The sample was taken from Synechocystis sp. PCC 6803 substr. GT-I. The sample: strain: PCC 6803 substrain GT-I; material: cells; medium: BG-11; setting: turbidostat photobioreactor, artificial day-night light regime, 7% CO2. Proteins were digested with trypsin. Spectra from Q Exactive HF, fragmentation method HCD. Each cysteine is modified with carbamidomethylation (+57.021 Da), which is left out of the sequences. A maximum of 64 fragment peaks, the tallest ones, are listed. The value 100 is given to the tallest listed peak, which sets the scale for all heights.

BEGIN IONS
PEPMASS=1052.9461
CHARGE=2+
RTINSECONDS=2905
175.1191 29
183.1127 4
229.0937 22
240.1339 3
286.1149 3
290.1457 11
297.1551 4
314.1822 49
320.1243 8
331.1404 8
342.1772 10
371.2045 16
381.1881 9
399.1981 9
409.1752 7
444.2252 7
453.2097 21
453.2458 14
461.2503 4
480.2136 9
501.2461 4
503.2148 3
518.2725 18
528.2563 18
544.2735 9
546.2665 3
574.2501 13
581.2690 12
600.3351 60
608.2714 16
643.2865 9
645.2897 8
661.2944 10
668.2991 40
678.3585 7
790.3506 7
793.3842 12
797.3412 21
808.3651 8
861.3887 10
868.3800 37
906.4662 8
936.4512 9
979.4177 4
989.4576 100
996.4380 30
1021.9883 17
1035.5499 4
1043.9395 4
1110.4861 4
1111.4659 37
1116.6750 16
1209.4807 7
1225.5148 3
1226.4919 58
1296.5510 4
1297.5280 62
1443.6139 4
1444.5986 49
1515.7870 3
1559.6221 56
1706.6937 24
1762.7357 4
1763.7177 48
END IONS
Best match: GGGGLGFDFADDQAESQYN(deam)R, probability 99%
Formula: C89H125N25O35 | Intensity explained: 66% | Protein match: ATP-dependent Clp protease regulatory subunit (clpC, Q55662) | Location: 668-687 | Taxon: Synechocystis sp. | Observed mass: 2103.878 Da
Annotation:
- y11, 1297.53
- y10, 1226.49
- y13, 1559.62
- a5, 314.18
- y12, 1444.60
- y15, 1763.72
- y5, 668.30
- y7, 868.38
- y9, 1111.47
- y8, 996.44
- y1, 175.12
- y14, 1706.69
- b4, 229.09
- y6, 797.34
- y3, 453.21
- a7, 518.27
- b7-H2O, 528.26
- a6, 371.20
- y4, 581.27
- y2, 290.15
- b10-H2O, 861.39
- b5, 342.18
- b8, 661.29
- b6, 399.20
- b8-H2O, 643.29
- b6-H2O, 381.19
- internal-GFD, 320.12
- b9, 808.37
- b9-H2O, 790.35
- precursor-H2O²⁺, 1043.94
- y8-NH3, 979.42
- b7, 546.27